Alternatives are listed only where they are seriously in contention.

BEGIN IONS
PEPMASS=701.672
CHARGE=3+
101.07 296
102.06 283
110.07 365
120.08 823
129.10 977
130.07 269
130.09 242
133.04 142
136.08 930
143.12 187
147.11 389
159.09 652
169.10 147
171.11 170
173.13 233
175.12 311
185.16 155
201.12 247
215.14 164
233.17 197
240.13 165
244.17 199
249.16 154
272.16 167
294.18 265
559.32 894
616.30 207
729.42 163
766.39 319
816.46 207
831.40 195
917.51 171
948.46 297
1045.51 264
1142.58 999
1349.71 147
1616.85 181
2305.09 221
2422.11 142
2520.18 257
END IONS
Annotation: 175.12 y1 +R; 559.32 y5; 729.42 y7 +GI; 816.46 y8 +S; 917.51 y9 +T; 136.08 imm Y
Candidate: TSSMSSLNNTYTSGIPSSLR, highly likely
Modifications: none
Theoretical neutral mass: 2101.9950 Da
Share of listed intensity explained: 21%
Species: Gallus gallus
Measured neutral mass: 2101.994 Da
Residues the ladder does not order: T1-Y11, G14-I15, P16-L19

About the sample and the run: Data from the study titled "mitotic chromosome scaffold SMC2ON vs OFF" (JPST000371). The analysed material came from Gallus gallus. Protease: trypsin. Tandem mass spectra were obtained on LTQ Orbitrap Velos.